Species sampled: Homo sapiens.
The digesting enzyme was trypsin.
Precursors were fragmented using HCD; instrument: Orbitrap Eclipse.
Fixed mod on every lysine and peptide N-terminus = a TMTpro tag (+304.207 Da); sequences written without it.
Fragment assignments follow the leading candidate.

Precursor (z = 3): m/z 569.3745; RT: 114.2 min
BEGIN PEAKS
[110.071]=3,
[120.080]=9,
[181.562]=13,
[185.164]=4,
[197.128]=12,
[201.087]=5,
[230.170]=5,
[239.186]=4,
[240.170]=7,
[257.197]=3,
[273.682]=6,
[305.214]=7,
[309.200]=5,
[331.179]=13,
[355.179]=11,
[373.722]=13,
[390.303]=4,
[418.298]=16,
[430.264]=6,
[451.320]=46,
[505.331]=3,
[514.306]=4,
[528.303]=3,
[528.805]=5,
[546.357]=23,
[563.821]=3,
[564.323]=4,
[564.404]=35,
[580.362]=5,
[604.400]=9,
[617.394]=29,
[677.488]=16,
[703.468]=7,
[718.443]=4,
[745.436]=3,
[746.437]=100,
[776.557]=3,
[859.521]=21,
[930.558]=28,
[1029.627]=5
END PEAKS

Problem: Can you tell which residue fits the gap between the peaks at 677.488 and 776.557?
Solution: The gap is 99.069, which matches valine (V), residue mass 99.068.

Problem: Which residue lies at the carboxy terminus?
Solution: The residue is lysine (K).

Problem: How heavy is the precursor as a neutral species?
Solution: By the relation M = (m/z − 1.00728) × 3, M is 1705.102 Da.

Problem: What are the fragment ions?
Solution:
451.320 y1
564.404 y2
677.488 y3
776.557 y4
418.298 b1
546.357 b2
617.394 b3
746.437 b4
859.521 b5
930.558 b6
1029.627 b7
390.303 a1
718.443 a4
201.087 internal AE
305.214 tag ion

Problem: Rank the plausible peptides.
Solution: IQAELAVILK
Est. probability: 0.99
Lower-ranked matches: none in contention

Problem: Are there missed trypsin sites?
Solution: No site was missed.

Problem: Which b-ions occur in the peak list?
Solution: b1, b2, b3, b4, b5, b6 and b7.

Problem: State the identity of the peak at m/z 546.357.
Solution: m/z 546.357, ion b2, the first 2 residues (IQ), charge 1+.

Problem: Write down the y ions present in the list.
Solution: y1, y2, y3 and y4.